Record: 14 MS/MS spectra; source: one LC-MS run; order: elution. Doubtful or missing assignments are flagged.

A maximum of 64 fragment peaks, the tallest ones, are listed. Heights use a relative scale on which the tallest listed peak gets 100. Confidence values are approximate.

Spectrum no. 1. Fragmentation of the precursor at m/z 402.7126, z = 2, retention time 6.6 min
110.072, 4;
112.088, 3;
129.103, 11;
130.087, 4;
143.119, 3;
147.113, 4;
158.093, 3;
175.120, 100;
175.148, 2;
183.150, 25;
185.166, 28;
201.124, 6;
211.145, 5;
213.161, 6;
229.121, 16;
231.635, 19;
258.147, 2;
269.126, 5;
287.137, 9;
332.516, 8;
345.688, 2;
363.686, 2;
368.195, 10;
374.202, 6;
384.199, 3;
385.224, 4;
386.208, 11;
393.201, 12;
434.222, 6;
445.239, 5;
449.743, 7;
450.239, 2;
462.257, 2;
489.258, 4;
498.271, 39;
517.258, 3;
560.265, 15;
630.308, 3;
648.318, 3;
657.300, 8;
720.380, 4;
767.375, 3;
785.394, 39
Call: unidentified

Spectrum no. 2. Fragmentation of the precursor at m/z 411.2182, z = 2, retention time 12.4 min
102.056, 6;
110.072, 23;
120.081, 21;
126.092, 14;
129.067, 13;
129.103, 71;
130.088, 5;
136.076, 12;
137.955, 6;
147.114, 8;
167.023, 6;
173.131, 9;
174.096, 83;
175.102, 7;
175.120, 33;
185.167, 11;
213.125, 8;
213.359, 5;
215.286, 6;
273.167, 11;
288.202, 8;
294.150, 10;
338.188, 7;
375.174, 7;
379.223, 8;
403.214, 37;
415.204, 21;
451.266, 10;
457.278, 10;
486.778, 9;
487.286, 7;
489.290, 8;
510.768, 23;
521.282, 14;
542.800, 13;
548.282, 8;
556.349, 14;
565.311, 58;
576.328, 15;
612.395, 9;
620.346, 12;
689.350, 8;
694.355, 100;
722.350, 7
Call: QQGGYLR
Confidence: medium, 75%
Lower-ranked matches: none of these [very low, 25%]
Labelled peaks: 136.076: Imm-Y | 175.120: y1 | 288.202: y2 | 451.266: y3 | 548.282: y5-NH3 | 565.311: y5

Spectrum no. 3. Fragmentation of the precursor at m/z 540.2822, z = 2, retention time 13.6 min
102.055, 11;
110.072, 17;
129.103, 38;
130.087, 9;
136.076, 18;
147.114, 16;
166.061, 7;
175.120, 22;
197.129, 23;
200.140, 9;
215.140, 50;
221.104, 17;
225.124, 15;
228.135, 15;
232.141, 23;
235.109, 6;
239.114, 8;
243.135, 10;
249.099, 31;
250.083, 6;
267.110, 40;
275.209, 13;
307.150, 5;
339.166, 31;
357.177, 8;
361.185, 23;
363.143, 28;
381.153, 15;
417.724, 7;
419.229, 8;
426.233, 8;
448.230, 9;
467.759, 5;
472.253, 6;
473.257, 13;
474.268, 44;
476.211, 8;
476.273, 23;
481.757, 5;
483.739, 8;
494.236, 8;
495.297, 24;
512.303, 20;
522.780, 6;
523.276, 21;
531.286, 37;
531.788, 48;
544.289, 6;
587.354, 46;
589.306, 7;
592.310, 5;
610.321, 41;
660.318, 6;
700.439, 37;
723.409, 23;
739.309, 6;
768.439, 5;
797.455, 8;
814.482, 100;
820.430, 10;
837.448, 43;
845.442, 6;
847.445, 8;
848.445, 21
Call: LEPHELADR
Confidence: low, 60%
Lower-ranked matches: none of these [low, 40%]
Labelled peaks: 102.055: Imm-E | 110.072: Imm-H | 175.120: y1 | 215.140: a2 | 225.124: b2-H2O | 243.135: b2 | 361.185: y3 | 474.268: y4 | 483.739: y8 2+
Further peaks fit a co-eluting peptide: ELNLDGYKK, charge 2, m/z 540.29; its peaks: 147.114: y1 | 275.209: y2 | 357.177: b3 | 495.297: y4 | 610.321: y5 | 723.409: y6 | 837.448: y7

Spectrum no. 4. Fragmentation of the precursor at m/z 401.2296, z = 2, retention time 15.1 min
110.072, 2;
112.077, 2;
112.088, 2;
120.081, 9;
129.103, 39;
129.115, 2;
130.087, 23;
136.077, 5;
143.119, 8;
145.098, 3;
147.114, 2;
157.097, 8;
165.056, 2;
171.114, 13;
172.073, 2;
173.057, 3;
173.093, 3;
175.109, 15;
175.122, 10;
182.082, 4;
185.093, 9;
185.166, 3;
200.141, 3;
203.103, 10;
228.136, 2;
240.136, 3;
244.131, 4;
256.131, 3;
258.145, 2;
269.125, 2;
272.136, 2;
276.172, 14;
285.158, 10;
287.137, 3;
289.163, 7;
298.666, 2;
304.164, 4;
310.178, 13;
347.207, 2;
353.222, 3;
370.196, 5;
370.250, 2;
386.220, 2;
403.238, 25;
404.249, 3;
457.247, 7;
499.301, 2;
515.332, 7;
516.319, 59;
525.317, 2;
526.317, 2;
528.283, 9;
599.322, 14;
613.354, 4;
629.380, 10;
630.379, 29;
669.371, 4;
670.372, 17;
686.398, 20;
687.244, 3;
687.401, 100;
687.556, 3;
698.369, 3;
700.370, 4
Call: DGILVER
Confidence: very low, 35%
Lower-ranked matches: NGIALDAK [very low, 10%]; none of these [low, 55%]
The fragments do not clearly separate these candidates.
Labelled peaks for the leading candidate: 112.088: Imm-R-NH3 | 129.115: Imm-R | 173.057: b2 | 175.122: y1 | 258.145: a3 | 287.137: y2-NH3 | 304.164: y2 | 403.238: y3 | 499.301: y4-NH3 | 516.319: y4
Further peaks fit a co-eluting peptide: TTAAFKY, charge 2, m/z 401.21; its peaks: 182.082: y1 | 203.103: b2 | 310.178: y2 | 457.247: y3 | 528.283: y4 | 599.322: y5 | 700.370: y6

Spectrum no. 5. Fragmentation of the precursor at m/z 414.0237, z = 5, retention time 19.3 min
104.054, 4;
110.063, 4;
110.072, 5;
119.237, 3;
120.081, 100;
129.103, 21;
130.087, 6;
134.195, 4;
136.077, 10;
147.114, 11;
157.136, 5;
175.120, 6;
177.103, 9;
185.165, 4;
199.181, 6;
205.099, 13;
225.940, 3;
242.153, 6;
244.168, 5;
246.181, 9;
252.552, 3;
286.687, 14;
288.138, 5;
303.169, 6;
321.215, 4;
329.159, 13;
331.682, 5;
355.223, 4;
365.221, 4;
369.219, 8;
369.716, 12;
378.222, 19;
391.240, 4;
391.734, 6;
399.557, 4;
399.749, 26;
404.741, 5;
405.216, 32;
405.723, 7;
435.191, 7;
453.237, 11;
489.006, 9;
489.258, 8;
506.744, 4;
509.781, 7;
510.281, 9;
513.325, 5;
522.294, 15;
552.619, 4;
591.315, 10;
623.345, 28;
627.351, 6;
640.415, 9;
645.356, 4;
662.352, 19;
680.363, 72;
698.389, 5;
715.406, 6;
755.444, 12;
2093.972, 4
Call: LIDRDGSKYLSMDAGLRR
Confidence: fairly high, 90%
Labelled peaks: 104.054: Imm-M | 136.077: Imm-Y | 175.120: y1 | 199.181: a2 | 286.687: y5 2+ | 453.237: y8 2+ | 509.781: y9 2+ | 510.281: y9 2+ isotope | 591.315: y10 2+

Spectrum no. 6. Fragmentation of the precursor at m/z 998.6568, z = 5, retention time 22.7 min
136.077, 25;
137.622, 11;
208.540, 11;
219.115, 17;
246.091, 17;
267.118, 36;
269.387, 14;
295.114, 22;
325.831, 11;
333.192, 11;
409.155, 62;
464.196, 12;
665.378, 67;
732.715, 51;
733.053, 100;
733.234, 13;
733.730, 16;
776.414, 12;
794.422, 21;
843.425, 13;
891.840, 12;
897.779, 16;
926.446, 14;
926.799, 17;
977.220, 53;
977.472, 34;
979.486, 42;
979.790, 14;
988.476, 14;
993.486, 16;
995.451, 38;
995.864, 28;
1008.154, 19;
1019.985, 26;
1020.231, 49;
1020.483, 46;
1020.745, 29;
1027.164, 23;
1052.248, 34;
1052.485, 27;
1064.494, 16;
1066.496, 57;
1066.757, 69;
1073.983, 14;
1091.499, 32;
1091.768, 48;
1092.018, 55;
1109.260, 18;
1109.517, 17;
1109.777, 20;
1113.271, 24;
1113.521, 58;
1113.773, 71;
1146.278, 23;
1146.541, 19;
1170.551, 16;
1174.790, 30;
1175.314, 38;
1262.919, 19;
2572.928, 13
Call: unknown

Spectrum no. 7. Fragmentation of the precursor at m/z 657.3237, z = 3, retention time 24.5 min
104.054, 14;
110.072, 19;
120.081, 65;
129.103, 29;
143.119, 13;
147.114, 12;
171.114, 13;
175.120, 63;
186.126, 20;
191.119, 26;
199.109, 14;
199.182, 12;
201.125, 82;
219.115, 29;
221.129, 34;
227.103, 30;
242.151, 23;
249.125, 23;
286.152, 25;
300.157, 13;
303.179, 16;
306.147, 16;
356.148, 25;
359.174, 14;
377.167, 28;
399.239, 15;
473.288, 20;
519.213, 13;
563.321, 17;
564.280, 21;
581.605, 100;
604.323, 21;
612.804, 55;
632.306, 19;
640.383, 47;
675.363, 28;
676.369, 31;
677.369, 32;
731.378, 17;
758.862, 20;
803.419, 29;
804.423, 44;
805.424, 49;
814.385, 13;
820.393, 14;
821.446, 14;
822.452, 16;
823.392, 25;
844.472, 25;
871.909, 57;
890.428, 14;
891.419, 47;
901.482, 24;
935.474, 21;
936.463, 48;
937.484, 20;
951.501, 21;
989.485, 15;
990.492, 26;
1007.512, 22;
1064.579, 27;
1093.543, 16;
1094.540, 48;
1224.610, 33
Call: no reliable match

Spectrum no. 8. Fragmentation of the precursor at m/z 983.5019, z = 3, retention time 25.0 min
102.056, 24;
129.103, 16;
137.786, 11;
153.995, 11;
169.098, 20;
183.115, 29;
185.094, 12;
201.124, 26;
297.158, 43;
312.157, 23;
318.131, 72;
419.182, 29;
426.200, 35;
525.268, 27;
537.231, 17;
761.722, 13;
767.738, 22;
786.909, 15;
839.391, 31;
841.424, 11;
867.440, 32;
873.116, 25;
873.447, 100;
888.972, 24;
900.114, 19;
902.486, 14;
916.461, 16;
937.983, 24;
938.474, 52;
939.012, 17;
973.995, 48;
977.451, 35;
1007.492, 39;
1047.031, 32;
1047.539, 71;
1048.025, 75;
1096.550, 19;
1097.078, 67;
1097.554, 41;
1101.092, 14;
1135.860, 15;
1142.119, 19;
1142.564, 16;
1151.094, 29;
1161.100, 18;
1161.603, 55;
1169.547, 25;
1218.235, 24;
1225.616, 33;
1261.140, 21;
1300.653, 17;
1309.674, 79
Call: not identified

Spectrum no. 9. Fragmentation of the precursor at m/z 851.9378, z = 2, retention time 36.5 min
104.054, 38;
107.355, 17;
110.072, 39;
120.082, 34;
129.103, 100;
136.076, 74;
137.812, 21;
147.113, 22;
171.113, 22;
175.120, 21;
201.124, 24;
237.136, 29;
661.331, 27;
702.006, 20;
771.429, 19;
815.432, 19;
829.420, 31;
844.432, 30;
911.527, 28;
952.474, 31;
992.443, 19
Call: unidentified

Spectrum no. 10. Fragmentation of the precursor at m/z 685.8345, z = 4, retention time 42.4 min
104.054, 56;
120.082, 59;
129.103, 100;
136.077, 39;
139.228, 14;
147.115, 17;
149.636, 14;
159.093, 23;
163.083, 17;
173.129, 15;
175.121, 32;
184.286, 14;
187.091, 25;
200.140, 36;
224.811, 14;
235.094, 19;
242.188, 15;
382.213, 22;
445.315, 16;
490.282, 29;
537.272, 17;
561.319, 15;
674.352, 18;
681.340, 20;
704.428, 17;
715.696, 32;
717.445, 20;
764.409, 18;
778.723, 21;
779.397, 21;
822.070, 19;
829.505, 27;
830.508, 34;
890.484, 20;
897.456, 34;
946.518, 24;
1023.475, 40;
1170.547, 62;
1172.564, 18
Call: unassigned

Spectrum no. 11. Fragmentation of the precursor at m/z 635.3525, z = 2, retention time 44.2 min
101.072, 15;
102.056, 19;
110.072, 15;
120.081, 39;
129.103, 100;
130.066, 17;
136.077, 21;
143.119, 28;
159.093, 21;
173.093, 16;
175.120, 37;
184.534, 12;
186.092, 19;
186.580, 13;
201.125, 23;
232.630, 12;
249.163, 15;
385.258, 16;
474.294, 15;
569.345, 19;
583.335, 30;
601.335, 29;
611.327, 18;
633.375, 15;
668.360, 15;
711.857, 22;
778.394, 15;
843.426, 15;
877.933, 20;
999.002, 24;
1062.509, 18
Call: unidentified

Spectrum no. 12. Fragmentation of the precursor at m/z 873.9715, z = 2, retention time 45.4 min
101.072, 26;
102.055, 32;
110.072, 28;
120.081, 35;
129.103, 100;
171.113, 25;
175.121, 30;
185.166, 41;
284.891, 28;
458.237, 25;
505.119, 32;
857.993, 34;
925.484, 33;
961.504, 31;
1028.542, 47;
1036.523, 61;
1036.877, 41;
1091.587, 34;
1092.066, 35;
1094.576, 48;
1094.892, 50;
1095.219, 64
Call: not identified

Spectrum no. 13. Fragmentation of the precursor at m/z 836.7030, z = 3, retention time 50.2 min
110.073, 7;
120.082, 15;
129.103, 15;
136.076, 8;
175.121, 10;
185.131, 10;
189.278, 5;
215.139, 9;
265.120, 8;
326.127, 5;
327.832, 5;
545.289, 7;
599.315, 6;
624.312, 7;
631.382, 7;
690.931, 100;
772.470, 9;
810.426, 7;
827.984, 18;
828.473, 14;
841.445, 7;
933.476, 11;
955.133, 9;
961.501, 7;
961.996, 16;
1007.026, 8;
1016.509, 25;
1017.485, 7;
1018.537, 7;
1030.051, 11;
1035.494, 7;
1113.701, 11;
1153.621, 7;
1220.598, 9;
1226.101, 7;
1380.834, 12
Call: none found

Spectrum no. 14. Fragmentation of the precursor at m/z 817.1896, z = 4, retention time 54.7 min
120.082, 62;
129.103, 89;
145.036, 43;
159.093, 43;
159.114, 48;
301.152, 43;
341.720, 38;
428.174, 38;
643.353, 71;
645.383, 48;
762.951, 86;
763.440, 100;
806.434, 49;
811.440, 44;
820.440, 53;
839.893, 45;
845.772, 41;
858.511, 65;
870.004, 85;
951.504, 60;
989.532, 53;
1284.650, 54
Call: no peptide assigned

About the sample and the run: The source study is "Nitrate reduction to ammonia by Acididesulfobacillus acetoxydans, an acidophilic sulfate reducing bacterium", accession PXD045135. Organism: Acididesulfobacillus acetoxydans. The sample: strain: DSM 29876; material: cells; medium: anoxic basal medium with glycerol and yeast extract; time: mid-exponential phase; treatment: nitrate as electron acceptor (20 mM nitrate). The protease here was trypsin. Instrument and fragmentation method: Orbitrap Exploris 480, HCD.